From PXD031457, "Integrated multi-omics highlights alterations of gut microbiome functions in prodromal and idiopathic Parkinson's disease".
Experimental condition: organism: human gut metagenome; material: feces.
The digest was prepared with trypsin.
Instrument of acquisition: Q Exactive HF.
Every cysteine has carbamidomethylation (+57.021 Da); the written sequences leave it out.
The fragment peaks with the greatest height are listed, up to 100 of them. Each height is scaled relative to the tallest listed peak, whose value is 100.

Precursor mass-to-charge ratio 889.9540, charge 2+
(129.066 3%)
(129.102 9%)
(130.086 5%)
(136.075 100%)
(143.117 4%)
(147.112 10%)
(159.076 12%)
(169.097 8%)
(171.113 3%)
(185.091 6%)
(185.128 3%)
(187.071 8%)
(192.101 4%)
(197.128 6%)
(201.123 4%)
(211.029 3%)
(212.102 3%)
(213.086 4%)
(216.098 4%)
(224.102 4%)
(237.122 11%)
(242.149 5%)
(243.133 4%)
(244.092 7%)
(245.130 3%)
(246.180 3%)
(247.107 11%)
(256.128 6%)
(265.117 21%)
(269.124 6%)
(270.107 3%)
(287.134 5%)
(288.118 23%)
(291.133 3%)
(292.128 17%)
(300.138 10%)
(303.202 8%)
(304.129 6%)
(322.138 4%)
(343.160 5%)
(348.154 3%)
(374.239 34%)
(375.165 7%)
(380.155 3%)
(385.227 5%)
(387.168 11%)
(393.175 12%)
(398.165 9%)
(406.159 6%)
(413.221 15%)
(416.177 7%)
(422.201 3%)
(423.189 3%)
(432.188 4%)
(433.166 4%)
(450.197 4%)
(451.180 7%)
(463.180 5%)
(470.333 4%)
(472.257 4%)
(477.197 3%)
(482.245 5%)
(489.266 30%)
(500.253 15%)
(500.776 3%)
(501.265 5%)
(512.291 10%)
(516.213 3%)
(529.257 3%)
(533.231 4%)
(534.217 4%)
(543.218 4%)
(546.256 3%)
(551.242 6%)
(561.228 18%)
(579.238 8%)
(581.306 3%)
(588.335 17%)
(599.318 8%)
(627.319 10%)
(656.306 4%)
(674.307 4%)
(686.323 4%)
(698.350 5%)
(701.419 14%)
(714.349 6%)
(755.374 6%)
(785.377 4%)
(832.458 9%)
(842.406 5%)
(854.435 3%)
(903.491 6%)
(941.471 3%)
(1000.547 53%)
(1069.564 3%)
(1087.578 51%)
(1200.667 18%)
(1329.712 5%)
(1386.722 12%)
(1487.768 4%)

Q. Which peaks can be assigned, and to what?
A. 147.112 = y1+, 246.180 = y2+, 303.202 = y3+, 374.239 = y4+, 489.266 = y5+, 588.335 = y6+, 701.419 = y7+, 832.458 = y8+, 903.491 = y9+, 1000.547 = y10+, 500.776 = y10++, 1087.578 = y11+, 1200.667 = y12+, 1329.712 = y13+, 1386.722 = y14+, 1487.768 = y15+, 129.066 = b2+, 292.128 = b3+, 393.175 = b4+, 450.197 = b5+, 579.238 = b6+, 129.102 = y1-H2O+, 130.086 = y1-NH3+, 1069.564 = y11-H2O+, 375.165 = b4-H2O+, 432.188 = b5-H2O+, 561.228 = b6-H2O+, 674.307 = b7-H2O+, 422.201 = a5+, 551.242 = a6+, 159.076 = internal-TG, 169.097 = internal-PA, 185.091 = internal-SP, 187.071 = internal-GE, 201.123 = internal-IS, 237.122 = internal-YT-CO, 243.133 = internal-EI, 244.092 = internal-DAG, 245.130 = internal-ML, 247.107 = internal-YT-H2O, 256.128 = internal-SPA, 265.117 = internal-YT, 270.107 = internal-TGE-H2O, 288.118 = internal-TGE, 300.138 = internal-PAM, 304.129 = internal-YTG-H2O, 322.138 = internal-YTG, 343.160 = internal-VDAG, 387.168 = internal-SPAM, 413.221 = internal-PAML, 451.180 = internal-YTGE, 512.291 = internal-PAMLV, 627.319 = internal-PAMLVD, 136.075 = imm. Y

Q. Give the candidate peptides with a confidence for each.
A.
#1 GAYTGEISPAMLVDAGVK (confidence 0.99)

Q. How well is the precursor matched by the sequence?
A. The expected m/z is 889.9533, making the error +0.8 ppm.

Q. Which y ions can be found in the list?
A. y1, y2, y3, y4, y5, y6, y7, y8, y9, y10, y11, y12, y13, y14 and y15.

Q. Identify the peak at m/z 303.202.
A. The signal at m/z 303.202 corresponds to y3+, namely the last 3 residues (GVK), charge 1+.